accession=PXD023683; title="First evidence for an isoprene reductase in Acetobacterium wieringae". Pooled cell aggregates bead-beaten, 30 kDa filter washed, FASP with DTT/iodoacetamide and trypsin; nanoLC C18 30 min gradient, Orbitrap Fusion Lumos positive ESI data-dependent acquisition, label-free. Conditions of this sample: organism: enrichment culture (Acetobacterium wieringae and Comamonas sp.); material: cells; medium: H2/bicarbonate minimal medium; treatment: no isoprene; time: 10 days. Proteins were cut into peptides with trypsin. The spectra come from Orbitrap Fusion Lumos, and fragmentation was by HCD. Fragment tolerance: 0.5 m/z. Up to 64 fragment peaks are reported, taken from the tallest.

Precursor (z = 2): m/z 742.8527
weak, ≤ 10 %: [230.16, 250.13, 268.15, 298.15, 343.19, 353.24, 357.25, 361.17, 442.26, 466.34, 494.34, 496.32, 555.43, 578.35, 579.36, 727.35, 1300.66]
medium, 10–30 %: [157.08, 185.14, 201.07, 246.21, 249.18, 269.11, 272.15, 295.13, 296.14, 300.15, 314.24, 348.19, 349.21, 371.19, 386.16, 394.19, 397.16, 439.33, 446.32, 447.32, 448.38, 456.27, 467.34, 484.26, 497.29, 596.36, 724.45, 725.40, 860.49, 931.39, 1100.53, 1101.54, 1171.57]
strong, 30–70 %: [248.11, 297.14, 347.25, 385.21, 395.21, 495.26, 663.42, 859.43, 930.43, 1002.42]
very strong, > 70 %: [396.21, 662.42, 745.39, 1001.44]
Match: LAEAVAADPGNDDAR - 0.99
Error: +0.4 ppm; Intensity explained: 35%; Cleavages seen: 8 of 14; Measured neutral mass: 1483.691 Da
Annotation:
* 157.08 = a2+ or y1-H2O+
* 185.14 = b2+
* 246.21 = y2+
* 314.24 = b3+
* 343.19 = y3-H2O+
* 357.25 = a4+
* 361.17 = y3+
* 385.21 = b4+
* 386.16 = b4+ iso1
* 456.27 = a5+
* 466.34 = b5-H2O+
* 484.26 = b5+
* 555.43 = b6+
* 727.35 = y7-NH3+
* 859.43 = y8+
* 860.49 = y8+ iso1
* 930.43 = y9+
* 931.39 = y9+ iso1
* 1001.44 = y10+
* 1002.42 = y10+ iso1
* 1100.53 = y11+
* 1101.54 = y11+ iso1
* 1171.57 = y12+
* 1300.66 = y13+